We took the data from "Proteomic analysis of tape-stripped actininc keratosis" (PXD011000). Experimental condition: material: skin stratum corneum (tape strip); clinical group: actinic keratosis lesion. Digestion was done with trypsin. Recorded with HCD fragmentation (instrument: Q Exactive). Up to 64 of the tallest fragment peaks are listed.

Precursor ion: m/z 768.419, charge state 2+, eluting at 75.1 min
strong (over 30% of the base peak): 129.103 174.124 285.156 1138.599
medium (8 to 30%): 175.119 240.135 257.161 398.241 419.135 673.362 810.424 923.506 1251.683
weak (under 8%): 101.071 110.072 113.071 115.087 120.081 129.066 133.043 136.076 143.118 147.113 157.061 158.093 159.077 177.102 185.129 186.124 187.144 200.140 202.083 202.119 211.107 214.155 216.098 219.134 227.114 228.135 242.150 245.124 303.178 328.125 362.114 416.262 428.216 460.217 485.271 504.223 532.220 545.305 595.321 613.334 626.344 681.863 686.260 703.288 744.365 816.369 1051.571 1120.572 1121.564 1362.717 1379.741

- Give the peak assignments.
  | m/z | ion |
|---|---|
| 101.071 | imm Q |
| 110.072 | imm H |
| 129.103 | a1 |
| 158.093 | y1-NH3 |
| 175.119 | y1 |
| 214.155 | internal-QI-CO |
| 216.098 | internal-SQ |
| 242.150 | internal-QI |
| 257.161 | a2 |
| 285.156 | b2 |
| 303.178 | y2 |
| 398.241 | b3 |
| 416.262 | y3 |
| 485.271 | b4 |
| 545.305 | y4 |
| 595.321 | b5-H2O |
| 613.334 | b5 |
| 626.344 | y10(2+) |
| 673.362 | y5 |
| 681.863 | y11-NH3(2+) |
| 810.424 | y6 |
| 923.506 | y7 |
| 1051.571 | y8 |
| 1120.572 | b9 |
| 1121.564 | y9-NH3 |
| 1138.599 | y9 |
| 1251.683 | y10 |
| 1362.717 | y11-NH3 |
| 1379.741 | y11 |

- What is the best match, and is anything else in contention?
  (cam)-VQISQLHQEIQR
Match confidence: good, 90%

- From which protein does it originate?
  Keratin, type II cytoskeletal 78 (KRT78, Q8N1N4), residues 327 to 338.

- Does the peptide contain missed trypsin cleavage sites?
  None.